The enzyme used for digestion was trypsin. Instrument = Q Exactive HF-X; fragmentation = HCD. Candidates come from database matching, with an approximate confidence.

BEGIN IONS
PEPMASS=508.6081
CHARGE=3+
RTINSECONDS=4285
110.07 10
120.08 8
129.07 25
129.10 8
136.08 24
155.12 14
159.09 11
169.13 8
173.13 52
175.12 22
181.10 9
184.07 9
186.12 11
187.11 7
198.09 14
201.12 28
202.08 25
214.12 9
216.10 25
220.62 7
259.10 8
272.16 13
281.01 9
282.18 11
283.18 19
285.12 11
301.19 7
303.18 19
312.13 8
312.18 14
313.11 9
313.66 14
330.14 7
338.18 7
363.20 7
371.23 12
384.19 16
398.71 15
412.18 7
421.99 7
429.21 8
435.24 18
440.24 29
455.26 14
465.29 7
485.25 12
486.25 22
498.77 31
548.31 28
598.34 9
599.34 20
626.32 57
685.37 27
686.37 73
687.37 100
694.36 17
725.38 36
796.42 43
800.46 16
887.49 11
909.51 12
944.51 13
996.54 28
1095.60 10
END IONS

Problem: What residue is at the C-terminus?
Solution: That is arginine (R).

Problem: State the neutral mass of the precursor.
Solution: It is 1522.802 Da, since (m/z − 1.00728) × 3 gives that value.

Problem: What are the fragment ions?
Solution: 175.12 (y1+ +R); 303.18 (y3+ +GA); 440.24 (y4+ +H); 220.62 (y4++); 626.32 (y5+ +W); 313.66 (y5++); 725.38 (y6+ +V); 363.20 (y6++); 796.42 (y7+ +A); 398.71 (y7++); 909.51 (y8+ +L); 455.26 (y8++); 996.54 (y9+ +S); 498.77 (y9++); 1095.60 (y10+ +V); 548.31 (y10++); 129.07 (b2+ +AG); 216.10 (b3+ +S); 330.14 (b4+ +N); 429.21 (b5+ +V); 198.09 (b3-H2O+); 312.13 (b4-H2O+); 313.11 (b4-NH3+); 412.18 (b5-NH3+); 173.13 (int. SL-CO); 184.07 (int. SN-H2O); 186.12 (int. NV-CO); 187.11 (int. VS); 201.12 (int. SL); 202.08 (int. SN); 214.12 (int. NV); 259.10 (int. GSN); 272.16 (int. SLA); 371.23 (int. VSLA); 110.07 (imm(H)); 159.09 (imm(W))

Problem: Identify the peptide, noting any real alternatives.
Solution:
  AGSNVVSLAVWHGAR: 99%

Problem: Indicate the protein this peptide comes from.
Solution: Alpha-1,3-glucosyltransferase (A0A0F7SYB2), residues 669 to 683.